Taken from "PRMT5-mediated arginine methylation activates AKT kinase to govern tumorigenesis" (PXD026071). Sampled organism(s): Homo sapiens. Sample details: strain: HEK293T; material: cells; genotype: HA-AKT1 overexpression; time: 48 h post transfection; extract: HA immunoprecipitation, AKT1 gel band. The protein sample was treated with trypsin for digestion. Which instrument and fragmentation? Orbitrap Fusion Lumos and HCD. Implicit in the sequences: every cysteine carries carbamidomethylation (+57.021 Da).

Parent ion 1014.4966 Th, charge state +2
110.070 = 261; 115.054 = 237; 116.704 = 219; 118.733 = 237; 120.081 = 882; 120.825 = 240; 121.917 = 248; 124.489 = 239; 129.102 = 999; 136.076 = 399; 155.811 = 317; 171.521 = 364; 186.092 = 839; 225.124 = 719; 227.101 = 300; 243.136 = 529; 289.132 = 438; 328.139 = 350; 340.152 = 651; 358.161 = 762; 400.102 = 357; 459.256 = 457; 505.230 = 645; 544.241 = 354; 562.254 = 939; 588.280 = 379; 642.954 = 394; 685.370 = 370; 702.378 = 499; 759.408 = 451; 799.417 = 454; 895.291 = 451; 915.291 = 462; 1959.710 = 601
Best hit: (+27.99)-ITDFGLCKEGIKDGATM(+15.99)K
Confidence: low
Fragment annotation: 243.136 [b2]; 358.161 [b3]; 505.230 [b4]; 562.254 [b5]; 129.102 [y1-H2O]; 459.256 [y5-CH4SO]; 702.378 [y7-CH4SO]; 225.124 [b2-H2O]; 340.152 [b3-H2O]; 544.241 [b5-H2O]; 120.081 [imm F]